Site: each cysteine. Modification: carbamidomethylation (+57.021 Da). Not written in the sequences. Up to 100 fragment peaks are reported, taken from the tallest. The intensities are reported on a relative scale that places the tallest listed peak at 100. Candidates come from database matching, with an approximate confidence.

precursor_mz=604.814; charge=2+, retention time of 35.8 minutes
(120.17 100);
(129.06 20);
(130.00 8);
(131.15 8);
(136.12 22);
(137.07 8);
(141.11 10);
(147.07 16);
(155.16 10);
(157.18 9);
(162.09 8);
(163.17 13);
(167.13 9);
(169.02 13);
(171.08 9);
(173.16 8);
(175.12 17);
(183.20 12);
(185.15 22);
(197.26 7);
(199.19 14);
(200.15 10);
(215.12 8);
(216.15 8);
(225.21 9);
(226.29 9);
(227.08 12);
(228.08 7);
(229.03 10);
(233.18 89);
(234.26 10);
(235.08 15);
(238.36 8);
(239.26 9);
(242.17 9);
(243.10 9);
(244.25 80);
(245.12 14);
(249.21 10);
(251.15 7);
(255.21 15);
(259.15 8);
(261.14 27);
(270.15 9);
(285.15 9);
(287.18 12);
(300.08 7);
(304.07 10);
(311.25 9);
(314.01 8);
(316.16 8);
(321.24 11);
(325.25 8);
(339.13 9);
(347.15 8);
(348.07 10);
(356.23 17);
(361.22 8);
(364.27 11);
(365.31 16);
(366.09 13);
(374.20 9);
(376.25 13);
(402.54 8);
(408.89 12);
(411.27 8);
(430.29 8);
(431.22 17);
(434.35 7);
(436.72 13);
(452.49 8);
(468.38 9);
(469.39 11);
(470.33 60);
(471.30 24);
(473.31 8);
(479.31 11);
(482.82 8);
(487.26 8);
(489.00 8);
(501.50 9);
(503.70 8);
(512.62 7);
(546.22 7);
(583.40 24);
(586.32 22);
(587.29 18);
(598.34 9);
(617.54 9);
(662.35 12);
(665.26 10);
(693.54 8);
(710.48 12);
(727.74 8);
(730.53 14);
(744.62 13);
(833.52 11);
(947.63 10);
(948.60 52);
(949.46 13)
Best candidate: FLDSYIPEPK
P(correct): 99%
Mods: none; Chemical formula: C58H85N11O17; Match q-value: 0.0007; Protein match: Elongation factor Tu (tuf, O31297); Protein positions: 195-204
Peak labels: {"immonium Y": 136.12, "y1": 147.07, "a2": 233.18, "y2": 244.25, "b2": 261.14, "b3": 376.25, "y4": 470.33, "y4 13C": 471.30, "y5": 583.40, "y7": 833.52, "y8": 948.60, "y8 13C": 949.46}

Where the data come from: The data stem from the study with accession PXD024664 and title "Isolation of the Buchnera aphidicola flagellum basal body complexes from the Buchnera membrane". The sample comes from Buchnera aphidicola str. APS (Acyrthosiphon pisum). Conditions of this sample: strain: APS (symbiont of Acyrthosiphon pisum); material: Buchnera cells isolated from pea aphids; host: Acyrthosiphon pisum line LSR1, 4th instar. Cleaved with trypsin. The instrument in this experiment was Orbitrap Fusion. Fragment tolerance: 0.5 m/z.